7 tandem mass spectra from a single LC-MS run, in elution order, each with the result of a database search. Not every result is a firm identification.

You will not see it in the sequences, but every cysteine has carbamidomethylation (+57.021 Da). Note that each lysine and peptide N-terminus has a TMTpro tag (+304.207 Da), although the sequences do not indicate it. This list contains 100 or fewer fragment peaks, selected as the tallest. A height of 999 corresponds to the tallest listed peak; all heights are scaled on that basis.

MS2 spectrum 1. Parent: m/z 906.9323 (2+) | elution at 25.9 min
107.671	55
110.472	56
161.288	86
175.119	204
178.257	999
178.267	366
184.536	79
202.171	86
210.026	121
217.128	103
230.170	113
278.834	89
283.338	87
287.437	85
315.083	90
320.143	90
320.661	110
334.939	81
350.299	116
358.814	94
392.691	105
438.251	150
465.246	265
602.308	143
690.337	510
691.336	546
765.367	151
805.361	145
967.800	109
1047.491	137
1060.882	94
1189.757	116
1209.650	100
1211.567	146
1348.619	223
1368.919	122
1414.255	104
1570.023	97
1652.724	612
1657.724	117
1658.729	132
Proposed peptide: CHYIEDNCLQR picked at isotope +1
Confidence: 99%
Molecular formula: C69[13C]7H119N21[15N]2O24S2
Explained intensity: 29%
Matched peaks: 175.119 is y1, 465.246 is b1, 602.308 is b2, 690.337 is y5, 691.336 is y5 isotope, 765.367 is b3, 805.361 is y6, 1047.491 is y8

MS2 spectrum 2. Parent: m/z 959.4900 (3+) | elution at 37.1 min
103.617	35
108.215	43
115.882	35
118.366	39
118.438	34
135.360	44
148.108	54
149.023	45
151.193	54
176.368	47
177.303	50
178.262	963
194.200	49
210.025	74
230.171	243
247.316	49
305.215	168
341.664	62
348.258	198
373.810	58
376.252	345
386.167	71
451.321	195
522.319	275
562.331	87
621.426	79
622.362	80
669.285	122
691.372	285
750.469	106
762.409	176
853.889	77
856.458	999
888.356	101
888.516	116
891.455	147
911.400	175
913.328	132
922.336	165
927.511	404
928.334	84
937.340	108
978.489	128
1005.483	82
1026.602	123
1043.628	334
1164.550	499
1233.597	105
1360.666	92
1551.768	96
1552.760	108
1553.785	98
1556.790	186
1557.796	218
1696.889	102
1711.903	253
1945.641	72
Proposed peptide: AWEAESADPGGQEAEPPRGQGK picked at isotope +1
Confidence: 90%
Molecular formula: C111[13C]14H193N31[15N]4O42
Explained intensity: 48%
Matched peaks: 305.215 is cleaved tag, 348.258 is a1, 376.252 is b1, 386.167 is internal GQEA, 451.321 is y1, 522.319 is y7++, 562.331 is b2, 622.362 is y9++, 691.372 is b3, 762.409 is b4, 856.458 is y14++, 891.455 is b5, 978.489 is b6, 1026.602 is y7-NH3, 1043.628 is y7, 1164.550 is b8, 1711.903 is y14

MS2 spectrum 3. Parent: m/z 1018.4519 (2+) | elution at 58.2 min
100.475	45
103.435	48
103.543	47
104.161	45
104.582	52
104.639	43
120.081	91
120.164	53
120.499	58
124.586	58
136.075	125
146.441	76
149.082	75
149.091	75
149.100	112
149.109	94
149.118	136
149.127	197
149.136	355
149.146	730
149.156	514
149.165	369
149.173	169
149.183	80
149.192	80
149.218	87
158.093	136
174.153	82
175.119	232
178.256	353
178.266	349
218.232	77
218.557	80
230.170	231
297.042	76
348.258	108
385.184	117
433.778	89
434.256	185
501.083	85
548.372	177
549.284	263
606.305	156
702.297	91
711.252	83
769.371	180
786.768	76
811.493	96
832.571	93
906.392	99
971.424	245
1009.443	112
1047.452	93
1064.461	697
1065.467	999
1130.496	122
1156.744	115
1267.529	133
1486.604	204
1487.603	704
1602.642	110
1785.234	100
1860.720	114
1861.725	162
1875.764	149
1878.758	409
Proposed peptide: EDGYSDASGFGYCFR picked at isotope +1
Confidence: 99%
Molecular formula: C83[13C]7H124N20[15N]2O30S
Explained intensity: 37%
Matched peaks: 120.081 is F immonium, 136.075 is Y immonium, 158.093 is y1-NH3, 175.119 is y1, 434.256 is b1, 549.284 is b2, 606.305 is b3, 702.297 is y5, 769.371 is b4, 906.392 is y7, 971.424 is b6, 1064.461 is y9, 1065.467 is y9 isotope, 1486.604 is y13, 1487.603 is y13 isotope

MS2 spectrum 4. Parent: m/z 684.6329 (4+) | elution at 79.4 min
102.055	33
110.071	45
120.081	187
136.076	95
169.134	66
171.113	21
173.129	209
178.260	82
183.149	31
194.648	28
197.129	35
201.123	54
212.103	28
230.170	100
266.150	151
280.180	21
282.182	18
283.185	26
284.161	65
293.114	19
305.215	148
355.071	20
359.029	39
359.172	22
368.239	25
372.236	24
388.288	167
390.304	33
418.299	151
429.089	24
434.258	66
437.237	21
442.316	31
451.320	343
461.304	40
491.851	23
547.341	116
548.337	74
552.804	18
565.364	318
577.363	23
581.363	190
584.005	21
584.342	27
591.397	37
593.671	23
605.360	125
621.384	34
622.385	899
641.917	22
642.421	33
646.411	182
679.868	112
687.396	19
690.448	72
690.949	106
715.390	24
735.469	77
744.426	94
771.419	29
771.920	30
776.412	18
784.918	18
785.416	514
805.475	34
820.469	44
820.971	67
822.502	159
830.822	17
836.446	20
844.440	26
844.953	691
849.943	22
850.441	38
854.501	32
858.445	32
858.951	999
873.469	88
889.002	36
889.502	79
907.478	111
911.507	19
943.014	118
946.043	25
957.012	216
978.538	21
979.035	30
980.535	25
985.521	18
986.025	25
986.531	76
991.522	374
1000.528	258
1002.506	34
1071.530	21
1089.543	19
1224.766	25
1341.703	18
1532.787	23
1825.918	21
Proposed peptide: LYYEESLRPNFPVSIGNK picked at isotope +1
Confidence: 99%
Molecular formula: C114[13C]14H198N26[15N]4O35
Explained intensity: 68%
Matched peaks: 102.055 is E immonium, 120.081 is F immonium, 136.076 is Y immonium, 169.134 is internal PV-CO, 171.113 is internal IG, 173.129 is internal SL-CO, 197.129 is internal PV, 201.123 is internal SL, 212.103 is internal PN, 266.150 is internal PVS-H2O, 283.185 is y2++, 284.161 is internal PVS, 293.114 is internal YE, 305.215 is cleaved tag, 359.172 is internal PNF, 368.239 is y4++, 390.304 is a1, 418.299 is b1, 451.320 is y1, 548.337 is y2-NH3, 565.364 is y2, 581.363 is b2, 605.360 is y3-NH3, 622.385 is y3, 679.868 is b8++, 735.469 is y4, 744.426 is b3, 776.412 is b10-H2O++, 785.416 is b10++, 805.475 is y5-NH3, 822.502 is y5, 849.943 is b11-H2O++, 850.441 is b11-NH3++, 858.951 is b11++, 873.469 is b4, 907.478 is b12++, 957.012 is b13++, 991.522 is b14-H2O++, 1000.528 is b14++, 1002.506 is b5, 1071.530 is b6-H2O, 1089.543 is b6, 1341.703 is b8-NH3

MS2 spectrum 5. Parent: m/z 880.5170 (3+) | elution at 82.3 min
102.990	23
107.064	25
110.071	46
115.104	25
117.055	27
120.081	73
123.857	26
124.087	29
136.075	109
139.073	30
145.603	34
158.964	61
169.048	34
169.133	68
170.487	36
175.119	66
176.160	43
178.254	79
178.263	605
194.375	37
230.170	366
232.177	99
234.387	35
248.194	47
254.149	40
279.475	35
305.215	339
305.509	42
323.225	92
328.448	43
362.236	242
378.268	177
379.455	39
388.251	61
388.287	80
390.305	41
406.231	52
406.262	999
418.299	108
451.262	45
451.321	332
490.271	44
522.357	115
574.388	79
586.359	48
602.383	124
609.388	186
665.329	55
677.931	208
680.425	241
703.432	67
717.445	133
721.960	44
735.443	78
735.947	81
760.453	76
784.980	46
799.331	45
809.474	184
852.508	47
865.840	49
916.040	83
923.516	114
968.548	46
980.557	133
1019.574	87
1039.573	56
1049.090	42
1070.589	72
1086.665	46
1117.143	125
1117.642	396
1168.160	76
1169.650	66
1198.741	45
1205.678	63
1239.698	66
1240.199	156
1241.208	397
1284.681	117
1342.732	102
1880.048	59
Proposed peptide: TPVTGYFVDLKEASAK picked at isotope +1
Confidence: 99%
Molecular formula: C103[13C]21H199N21[15N]6O34
Explained intensity: 50%
Matched peaks: 120.081 is F immonium, 136.075 is Y immonium, 305.215 is cleaved tag, 378.268 is a1, 406.262 is b1, 451.321 is y1, 522.357 is y2, 574.388 is a3, 602.383 is b3, 609.388 is y3, 665.329 is internal PVTGYF, 677.931 is y7++, 680.425 is y4, 703.432 is b4, 735.443 is y8++, 735.947 is y8++ isotope, 760.453 is b5, 784.980 is y9++, 809.474 is y5, 923.516 is b6, 968.548 is y12++, 1070.589 is b7, 1117.143 is y15++, 1117.642 is y15++ isotope, 1169.650 is b8, 1284.681 is b9

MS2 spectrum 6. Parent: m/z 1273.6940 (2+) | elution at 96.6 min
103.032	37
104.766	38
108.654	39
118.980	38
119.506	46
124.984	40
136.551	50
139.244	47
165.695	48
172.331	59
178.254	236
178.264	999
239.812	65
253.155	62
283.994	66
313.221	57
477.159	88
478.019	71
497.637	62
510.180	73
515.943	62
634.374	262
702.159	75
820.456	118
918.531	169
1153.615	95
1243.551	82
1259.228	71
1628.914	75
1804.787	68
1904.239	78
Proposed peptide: TIDWVSFVEVM(ox)PQNQK picked at isotope +1
Confidence: 80%
Matched peaks: 634.374 is b3, 820.456 is b4, 918.531 is y5, 1153.615 is b7

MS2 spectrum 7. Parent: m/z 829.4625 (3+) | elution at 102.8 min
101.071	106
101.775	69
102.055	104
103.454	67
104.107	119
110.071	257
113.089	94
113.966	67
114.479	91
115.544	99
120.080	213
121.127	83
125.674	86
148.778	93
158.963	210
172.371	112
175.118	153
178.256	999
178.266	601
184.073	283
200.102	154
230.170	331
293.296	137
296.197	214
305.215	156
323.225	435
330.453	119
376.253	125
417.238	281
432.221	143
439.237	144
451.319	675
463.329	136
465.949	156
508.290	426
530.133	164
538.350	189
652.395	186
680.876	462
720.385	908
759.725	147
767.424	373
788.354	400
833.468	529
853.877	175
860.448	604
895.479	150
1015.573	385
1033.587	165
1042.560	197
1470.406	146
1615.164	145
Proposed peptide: ASEQILSLVAQFQN(deam)NSK
Confidence: 98%
Molecular formula: C97[13C]14H182N24[15N]4O35
Precursor error: -0.7 ppm
Explained intensity: 36%
Matched peaks: 101.071 is Q immonium, 102.055 is E immonium, 120.080 is F immonium, 305.215 is cleaved tag, 376.253 is b1, 439.237 is y5-H2O++, 451.319 is y1, 538.350 is y2, 652.395 is y3, 720.385 is b4, 767.424 is y4, 833.468 is b5, 895.479 is y5, 1015.573 is b7-H2O, 1033.587 is b7, 1042.560 is y6

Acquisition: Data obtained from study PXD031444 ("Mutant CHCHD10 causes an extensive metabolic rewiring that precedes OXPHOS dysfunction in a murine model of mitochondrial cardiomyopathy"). Sampled organism(s): Mus musculus. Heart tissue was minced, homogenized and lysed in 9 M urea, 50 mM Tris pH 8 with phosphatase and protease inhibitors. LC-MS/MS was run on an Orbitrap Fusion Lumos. Conditions of this sample: material: heart. Proteins were cut into peptides with trypsin. Fragment spectra were generated by HCD and measured on Orbitrap Fusion Lumos.